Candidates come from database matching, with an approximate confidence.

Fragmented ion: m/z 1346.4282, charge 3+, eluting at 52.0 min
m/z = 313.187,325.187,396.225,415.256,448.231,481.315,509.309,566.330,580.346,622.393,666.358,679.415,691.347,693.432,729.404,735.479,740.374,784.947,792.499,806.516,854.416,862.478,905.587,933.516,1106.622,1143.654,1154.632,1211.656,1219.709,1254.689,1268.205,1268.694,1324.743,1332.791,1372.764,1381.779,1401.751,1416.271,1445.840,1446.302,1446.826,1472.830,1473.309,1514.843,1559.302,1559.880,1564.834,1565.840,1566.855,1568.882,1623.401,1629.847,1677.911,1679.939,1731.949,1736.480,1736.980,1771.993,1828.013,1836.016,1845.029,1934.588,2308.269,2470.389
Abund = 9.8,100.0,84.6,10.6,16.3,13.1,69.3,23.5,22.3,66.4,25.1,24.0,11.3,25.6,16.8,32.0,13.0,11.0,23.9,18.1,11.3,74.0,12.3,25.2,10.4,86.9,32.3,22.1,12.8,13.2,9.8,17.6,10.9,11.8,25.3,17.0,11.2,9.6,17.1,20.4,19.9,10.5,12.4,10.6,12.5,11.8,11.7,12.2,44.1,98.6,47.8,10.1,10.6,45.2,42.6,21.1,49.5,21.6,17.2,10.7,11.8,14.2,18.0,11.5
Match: AVPVQALLLNQELLLNPTHQIYPVTQPLAPVHNPISV
Posterior probability: 99%
Elemental formula: C187H302N48O51
Calculated mass: 4036.2514 Da
Error: +2.8 ppm
Intensity explained: 74%
Bonds covered: 19 of 36
Species: Homo sapiens
Neutral mass: 4036.263 Da
Order taken from the database: A1-V4, N10-L13, P17-Q20, P23-V24, T25-Q26, P27-L28, P30-V31, H32-N33, P34-V37
Marked peaks: 415.26 is y4, 666.36 is y6, 862.48 is y8, 933.52 is y9, 1143.65 is y11, 1372.76 is y13, 1568.88 is y15, 784.95 is y15(2+), 1731.95 is y16, 1845.03 is y17, 2308.27 is y21, 1154.63 is y21(2+), 1211.66 is y22(2+), 1268.21 is y23(2+), 1324.74 is y24(2+), 1566.86 is y28(2+), 1623.40 is y29(2+), 1679.94 is y30(2+), 1736.48 is y31(2+), 1771.99 is y32(2+), 1836.02 is y33(2+), 566.33 is b6, 679.42 is b7, 792.50 is b8, 905.59 is b9, 1254.69 is y12-NH3, 1828.01 is y17-NH3, 313.19 is int QAL, 325.19 is int PVQ, 396.23 is int PVQA, 448.23 is int PVHN, 509.31 is int PVQAL, 622.39 is int PVQALL, 740.37 is int PTHQIY, 1736.98 is y31(2+) 13C

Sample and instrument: The sample was taken from Homo sapiens. Sample conditions: material: breast milk. Fragmentation mode: HCD.